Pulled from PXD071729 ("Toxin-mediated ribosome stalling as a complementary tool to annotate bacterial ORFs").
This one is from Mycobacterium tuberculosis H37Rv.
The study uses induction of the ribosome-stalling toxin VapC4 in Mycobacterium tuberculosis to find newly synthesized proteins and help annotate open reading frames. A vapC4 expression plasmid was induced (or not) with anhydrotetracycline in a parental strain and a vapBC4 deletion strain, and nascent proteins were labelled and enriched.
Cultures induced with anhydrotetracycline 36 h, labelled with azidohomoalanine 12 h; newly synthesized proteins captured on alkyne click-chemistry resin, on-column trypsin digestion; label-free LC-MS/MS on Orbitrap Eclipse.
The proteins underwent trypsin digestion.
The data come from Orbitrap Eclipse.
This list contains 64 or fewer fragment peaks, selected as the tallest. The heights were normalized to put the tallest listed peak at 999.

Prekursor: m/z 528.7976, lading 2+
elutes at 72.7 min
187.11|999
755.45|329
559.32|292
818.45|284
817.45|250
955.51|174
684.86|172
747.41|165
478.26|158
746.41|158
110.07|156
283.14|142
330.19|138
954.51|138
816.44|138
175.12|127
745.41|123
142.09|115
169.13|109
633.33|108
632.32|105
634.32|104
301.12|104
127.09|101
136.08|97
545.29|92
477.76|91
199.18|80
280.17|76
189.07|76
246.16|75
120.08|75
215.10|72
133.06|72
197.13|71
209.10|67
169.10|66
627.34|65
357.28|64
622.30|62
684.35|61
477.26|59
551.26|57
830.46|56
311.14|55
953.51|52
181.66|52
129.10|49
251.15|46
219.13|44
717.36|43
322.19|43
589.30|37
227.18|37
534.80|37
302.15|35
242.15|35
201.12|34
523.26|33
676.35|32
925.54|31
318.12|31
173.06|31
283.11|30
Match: MGLPVPVTSR
ID confidence: highly likely, 90%
Alternative assignments: none
PTMs: none | Intensity explained: 14% | Cleavages seen: 5 of 9 | Protein: ESX-5 secretion system protein EccA5 (eccA5, P9WPI1) | Position in protein: 342-351
Identified fragments:
mz,ion
175.12,y1+
189.07,b2+
280.17,y5++
302.15,b3+
559.32,y5+
755.45,y7+
925.54,y9+
Probable co-eluting peptide: DVDGQLHALSPIC(+57.02)R, charge 3, m/z 527.60; its peaks: b2+ 215.10, y4+ 545.29, y5+ 632.32, y6+ 745.41, y7+ 816.44, y8+ 953.51